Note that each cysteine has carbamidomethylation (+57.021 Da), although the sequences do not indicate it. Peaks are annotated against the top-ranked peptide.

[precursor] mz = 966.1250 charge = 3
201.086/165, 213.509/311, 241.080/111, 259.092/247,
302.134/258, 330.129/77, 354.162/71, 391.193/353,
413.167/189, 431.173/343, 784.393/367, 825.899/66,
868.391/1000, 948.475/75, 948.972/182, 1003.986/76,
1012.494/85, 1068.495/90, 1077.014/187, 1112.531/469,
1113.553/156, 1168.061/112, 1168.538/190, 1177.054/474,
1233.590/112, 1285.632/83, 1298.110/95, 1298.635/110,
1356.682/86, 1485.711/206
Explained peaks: y3 +TDR at 391.193; y7 at 868.391; y13^2+ at 784.393; y17^2+ at 1012.494; y18^2+ +E at 1077.014; y19^2+ +A at 1112.531; y20^2+ +E at 1177.054; y21^2+ +I at 1233.590; y22^2+ +E at 1298.110; b3 +TAE at 302.134; b4 +E at 431.173; y17-17^2+ at 1003.986; y18-17^2+ at 1068.495; y20-17^2+ at 1168.538; b4-18 at 413.167; internal-AE at 201.086; internal-EE-18 at 241.080; internal-EE at 259.092; internal-AEE at 330.129
Candidates, best first:
1. TAEEIEAEQNVDLTTLRDPQHDTDR - 0.90
Mods: none | Molecular formula: C118H190N36O49 | Error: +1.7 ppm | Intensity explained: 77% | Cleavages seen: 9 of 24 | Organism: Dreissena polymorpha | Precursor neutral mass: 2895.353 Da | Order taken from the database: T1-E3, Q9-D12, L13-D18, P19-D22, T23-R25

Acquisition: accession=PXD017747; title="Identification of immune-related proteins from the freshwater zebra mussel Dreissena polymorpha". Species: Dreissena polymorpha. Protein digestion was performed with trypsin. Note that the instrument was Q Exactive HF.